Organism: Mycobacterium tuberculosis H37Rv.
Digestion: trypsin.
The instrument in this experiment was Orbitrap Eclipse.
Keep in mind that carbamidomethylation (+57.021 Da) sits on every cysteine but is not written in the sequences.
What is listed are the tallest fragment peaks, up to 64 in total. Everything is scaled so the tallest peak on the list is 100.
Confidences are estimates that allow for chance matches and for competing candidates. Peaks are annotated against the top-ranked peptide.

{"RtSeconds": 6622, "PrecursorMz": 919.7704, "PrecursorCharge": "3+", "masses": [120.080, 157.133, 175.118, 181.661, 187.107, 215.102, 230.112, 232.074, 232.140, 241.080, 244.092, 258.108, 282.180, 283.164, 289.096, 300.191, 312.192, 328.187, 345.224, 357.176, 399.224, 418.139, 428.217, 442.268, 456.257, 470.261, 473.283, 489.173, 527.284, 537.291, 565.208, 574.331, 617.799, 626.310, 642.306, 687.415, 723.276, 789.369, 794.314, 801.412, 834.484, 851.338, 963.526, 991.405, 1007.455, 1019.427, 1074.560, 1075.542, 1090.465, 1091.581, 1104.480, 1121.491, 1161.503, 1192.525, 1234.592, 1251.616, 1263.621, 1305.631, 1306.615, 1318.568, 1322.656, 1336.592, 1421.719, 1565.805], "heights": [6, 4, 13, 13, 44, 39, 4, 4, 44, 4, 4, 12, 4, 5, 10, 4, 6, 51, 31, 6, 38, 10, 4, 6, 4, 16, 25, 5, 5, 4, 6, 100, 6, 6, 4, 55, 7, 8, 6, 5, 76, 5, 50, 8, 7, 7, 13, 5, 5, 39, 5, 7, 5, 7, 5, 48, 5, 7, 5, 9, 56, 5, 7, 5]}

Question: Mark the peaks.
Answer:
m/z 175.118: y(1)
m/z 232.140: y(2)
m/z 345.224: y(3)
m/z 473.283: y(4)
m/z 574.331: y(5)
m/z 687.415: y(6)
m/z 834.484: y(7)
m/z 963.526: y(8)
m/z 1091.581: y(9)
m/z 1251.616: y(10)
m/z 626.310: y(10)^2
m/z 1322.656: y(11)
m/z 1421.719: y(12)
m/z 215.102: b(2)
m/z 328.187: b(3)
m/z 399.224: b(4)
m/z 470.261: b(5)
m/z 527.284: b(6)
m/z 642.306: b(7)
m/z 789.369: b(8)
m/z 1007.455: b(9)
m/z 1121.491: b(11)
m/z 1192.525: b(12)
m/z 1336.592: b(14)
m/z 456.257: y(4)-NH3
m/z 1074.560: y(9)-NH3
m/z 537.291: y(9)-H2O^2
m/z 1234.592: y(10)-NH3
m/z 617.799: y(10)-NH3^2
m/z 1305.631: y(11)-NH3
m/z 1318.568: b(14)-H2O
m/z 187.107: a(2)
m/z 300.191: a(3)
m/z 442.268: a(5)
m/z 230.112: internal TQ
m/z 232.074: internal AC
m/z 244.092: internal AGD
m/z 258.108: internal QE
m/z 289.096: internal CQ
m/z 418.139: internal CQE
m/z 489.173: internal ACQE
m/z 565.208: internal CQEF
m/z 120.080: Imm-F

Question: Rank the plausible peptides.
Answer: DVLAAGDFW[+31.9898]GGAGSVACQEFITQLGR 90%

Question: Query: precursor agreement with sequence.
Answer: Calculated m/z 919.7694 implies an error of +1.1 ppm.

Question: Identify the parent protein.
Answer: ESAT-6-like protein EsxN (esxN, P9WNJ3), residues 34 to 59 (shared; other genes: 1).

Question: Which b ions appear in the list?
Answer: b2, b3, b4, b5, b6, b7, b8, b9, b11, b12 and b14.